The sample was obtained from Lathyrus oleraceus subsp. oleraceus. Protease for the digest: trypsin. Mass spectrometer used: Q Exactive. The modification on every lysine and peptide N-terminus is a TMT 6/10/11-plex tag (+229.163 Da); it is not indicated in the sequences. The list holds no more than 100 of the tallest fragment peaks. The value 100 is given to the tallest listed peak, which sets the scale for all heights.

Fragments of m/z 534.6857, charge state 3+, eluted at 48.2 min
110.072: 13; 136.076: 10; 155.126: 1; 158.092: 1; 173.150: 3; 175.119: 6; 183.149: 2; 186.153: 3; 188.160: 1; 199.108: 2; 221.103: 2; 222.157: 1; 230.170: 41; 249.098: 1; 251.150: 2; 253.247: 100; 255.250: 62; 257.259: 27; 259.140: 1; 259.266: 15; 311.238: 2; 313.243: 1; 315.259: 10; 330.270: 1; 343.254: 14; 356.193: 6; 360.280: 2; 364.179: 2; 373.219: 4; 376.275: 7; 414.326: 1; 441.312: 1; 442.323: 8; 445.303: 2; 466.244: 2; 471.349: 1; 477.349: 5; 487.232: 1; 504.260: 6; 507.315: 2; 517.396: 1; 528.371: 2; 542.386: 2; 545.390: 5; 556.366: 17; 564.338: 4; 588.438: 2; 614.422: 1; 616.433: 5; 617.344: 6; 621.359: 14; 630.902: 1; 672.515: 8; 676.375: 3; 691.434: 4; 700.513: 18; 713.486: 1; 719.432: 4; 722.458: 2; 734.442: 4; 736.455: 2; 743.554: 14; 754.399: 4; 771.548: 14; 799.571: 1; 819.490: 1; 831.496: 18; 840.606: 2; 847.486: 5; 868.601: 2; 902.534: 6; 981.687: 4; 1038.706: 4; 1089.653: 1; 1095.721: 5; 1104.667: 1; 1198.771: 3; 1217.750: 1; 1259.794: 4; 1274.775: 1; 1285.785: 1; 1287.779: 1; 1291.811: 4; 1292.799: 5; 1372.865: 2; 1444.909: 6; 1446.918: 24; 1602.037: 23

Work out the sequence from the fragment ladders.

Precursor record: m/z 534.6857 | charge 3+ | neutral mass 1601.035 Da.

The y ions, taken from the C-terminus, build up from water plus a proton (19.018):
y1 376.275: +357.257 = K(+229.16)
y2 507.315: +131.040 = M
y3 564.338: +57.023 = G
y4 621.359: +57.021 = G
y5 734.442: +113.083 = L/I
y6 831.496: +97.054 = P
y7 902.534: +71.038 = A
y8 1259.794: +357.260 = K(+229.16)
Subtract the last y ion from the whole peptide (MH+): 342.25 = L/I with the terminal +229.16

b ladder as read from the N-terminus, with a proton (1.007) as the base:
b1 343.254: +342.247 = L/I with the terminal +229.16
b2 700.513: +357.259 = K(+229.16)
b3 771.548: +71.035 = A
b4 868.601: +97.053 = P
b5 981.687: +113.086 = L/I
b6 1038.706: +57.019 = G
b7 1095.721: +57.015 = G
From the final b ion to the full peptide (MH+, water subtracted): 488.31 = a gap that fits K(+229.16) + M (order open)

Result: LKAPLGGMK, 1601.031 Da (calculated). Note that the steps do not separate L from I.

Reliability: 99%
Fragment annotation: 230.170 is whole tag, 315.259 is a1, 343.254 is b1, 376.275 is y1, 507.315 is y2, 564.338 is y3, 621.359 is y4, 672.515 is a2, 700.513 is b2, 734.442 is y5, 743.554 is a3, 771.548 is b3, 831.496 is y6, 840.606 is a4, 868.601 is b4, 902.534 is y7, 981.687 is b5, 1038.706 is b6, 1095.721 is b7, 1259.794 is y8, 1602.037 is prec
Likely also present: LVNYQHLMPTR/3 at m/z 534.30, with 175.119 is y1, 373.219 is y3, 442.323 is b2, 504.260 is y4, 556.366 is b3, 617.344 is y5, 719.432 is b4, 754.399 is y6, 847.486 is b5